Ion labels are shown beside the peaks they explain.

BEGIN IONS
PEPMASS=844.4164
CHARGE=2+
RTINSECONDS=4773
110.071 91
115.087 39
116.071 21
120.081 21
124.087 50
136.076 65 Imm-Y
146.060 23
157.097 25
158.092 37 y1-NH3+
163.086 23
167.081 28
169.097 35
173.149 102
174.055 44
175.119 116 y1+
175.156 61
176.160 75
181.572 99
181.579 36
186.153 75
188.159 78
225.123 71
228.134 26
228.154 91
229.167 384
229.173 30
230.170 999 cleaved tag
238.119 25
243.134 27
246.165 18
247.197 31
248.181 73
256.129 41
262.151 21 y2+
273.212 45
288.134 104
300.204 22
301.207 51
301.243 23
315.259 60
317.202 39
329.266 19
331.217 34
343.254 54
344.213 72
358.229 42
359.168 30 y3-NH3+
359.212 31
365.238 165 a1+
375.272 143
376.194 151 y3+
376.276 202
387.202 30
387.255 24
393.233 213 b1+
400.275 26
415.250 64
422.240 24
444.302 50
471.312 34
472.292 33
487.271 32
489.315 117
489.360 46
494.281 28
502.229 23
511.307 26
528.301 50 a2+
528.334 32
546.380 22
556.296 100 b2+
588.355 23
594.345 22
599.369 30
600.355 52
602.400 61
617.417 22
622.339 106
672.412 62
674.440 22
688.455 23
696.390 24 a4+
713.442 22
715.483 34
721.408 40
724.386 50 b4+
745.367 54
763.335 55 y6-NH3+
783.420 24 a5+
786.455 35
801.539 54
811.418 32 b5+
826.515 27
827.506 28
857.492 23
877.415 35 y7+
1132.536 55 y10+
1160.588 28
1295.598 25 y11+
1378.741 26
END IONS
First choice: (+229.16)-YYPASPW(+3.99)VDNSR 85%
Precursor mass error: -1.3 ppm
Species: Mus musculus
Observed mass: 1686.818 Da

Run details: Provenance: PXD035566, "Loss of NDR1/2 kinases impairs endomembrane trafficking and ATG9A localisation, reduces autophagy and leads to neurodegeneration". Material from Mus musculus was analysed. Sample conditions: strain: C57BL/6J background; material: hippocampus; time: postnatal day 20; extract: total proteome (phospho-enrichment flow-through), high-pH reversed-phase fraction; tmt mix: 5 control and 5 Ndr1/2 double knockout hippocampi; fraction: high-pH fraction 4. The protease here was trypsin. Acquisition details: instrument Orbitrap Eclipse, fragmentation HCD.